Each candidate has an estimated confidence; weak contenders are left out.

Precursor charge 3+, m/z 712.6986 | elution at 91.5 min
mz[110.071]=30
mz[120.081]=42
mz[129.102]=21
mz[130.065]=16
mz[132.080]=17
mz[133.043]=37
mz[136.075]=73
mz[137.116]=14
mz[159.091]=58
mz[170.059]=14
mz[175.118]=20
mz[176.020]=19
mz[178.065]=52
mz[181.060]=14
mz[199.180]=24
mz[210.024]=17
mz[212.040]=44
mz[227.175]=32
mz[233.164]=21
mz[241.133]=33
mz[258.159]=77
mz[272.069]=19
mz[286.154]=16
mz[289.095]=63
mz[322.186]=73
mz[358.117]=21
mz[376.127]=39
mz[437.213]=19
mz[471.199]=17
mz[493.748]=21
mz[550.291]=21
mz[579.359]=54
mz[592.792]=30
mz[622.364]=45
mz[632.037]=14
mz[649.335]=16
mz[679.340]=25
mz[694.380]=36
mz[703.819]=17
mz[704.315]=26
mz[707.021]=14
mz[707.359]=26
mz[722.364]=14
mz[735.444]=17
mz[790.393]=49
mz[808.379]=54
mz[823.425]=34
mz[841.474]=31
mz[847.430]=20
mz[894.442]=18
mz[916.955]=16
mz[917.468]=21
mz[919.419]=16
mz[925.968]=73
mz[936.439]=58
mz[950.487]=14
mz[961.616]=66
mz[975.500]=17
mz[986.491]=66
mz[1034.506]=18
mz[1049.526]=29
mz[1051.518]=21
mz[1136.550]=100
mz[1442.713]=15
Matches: {"WVGTIHGAAGTVYEDLRYK": "99%"}
Calculated monoisotopic mass: 2135.0800 Da
Matched intensity: 35%
From protein: Ubiquitin-conjugating enzyme E2 C (UBE2C, O00762)
Position in protein: 62-80
Neutral mass: 2135.074 Da
Residues the ladder does not order: G3-I5, H6-G10, L16-K19
Labelled peaks: a2 at 258.159; immonium Y at 136.075; y17++ at 925.968; y7 at 986.491; immonium W at 159.091; y4 at 579.359; y14++ at 790.393; y6 at 823.425; immonium H at 110.071; precursor-NH3+++ isotope at 707.359; y17-NH3++ at 917.468; b11 at 1051.518; y1-H2O at 129.102; y7++ at 493.748; y18++ at 975.500; b2 at 286.154; y17-H2O++ at 916.955; b14 at 1442.713; b10 at 950.487; precursor-NH3+++ at 707.021

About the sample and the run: Sample source (organism): Homo sapiens. The sample: material: UPS1 protein standard spike-in; dose: 300 fmol UPS1; method: Q Exactive shotgun LC-MS/MS. Protease used: trypsin. Acquired with HCD fragmentation.